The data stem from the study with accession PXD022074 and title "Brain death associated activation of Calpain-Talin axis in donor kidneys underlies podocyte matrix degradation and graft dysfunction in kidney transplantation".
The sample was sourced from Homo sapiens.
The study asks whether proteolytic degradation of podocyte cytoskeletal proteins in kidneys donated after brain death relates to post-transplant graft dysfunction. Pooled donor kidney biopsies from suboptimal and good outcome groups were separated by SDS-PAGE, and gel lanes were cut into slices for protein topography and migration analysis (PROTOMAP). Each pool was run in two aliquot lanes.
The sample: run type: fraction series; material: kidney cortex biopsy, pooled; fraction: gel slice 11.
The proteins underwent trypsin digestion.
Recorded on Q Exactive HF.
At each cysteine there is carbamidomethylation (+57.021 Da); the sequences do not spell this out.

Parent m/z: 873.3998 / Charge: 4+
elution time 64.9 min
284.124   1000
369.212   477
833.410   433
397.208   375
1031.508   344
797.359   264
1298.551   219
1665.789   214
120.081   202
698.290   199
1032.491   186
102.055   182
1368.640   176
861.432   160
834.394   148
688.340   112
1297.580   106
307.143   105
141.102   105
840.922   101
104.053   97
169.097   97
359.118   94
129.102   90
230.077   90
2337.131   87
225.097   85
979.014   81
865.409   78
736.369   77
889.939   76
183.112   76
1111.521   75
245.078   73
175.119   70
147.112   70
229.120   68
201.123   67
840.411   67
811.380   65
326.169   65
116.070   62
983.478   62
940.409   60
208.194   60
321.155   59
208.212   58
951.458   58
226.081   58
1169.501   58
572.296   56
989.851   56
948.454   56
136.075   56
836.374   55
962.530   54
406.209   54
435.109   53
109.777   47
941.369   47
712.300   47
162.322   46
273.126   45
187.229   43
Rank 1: SHCIAEVE[Methyl]NDEMPADLPSLAADFVESKDVCK (moderate); else SHCIAEVEND[Methyl]EMPADLPSLAADFVESKDVCK (very weak)
Localization is not certain.
Neutral mass: 3489.570 Da
Peak annotations for the first candidate: 102.055 immonium E | 104.053 immonium M | 120.081 immonium F | 129.102 y1-H2O | 147.112 y1 | 225.097 b2 | 284.124 int. PAD | 307.143 y2 | 326.169 int. DLP | 359.118 int. NDE | 369.212 int. PSLA | 397.208 int. PADL | 406.209 y3 | 698.290 b6 | 736.369 y6 | 797.359 b7 | 833.410 y15++ | 865.409 y7 | 889.939 y16++ | 940.409 b8 | 1031.508 y19++ | 1169.501 b10 | 1368.640 y12 | 1665.789 y15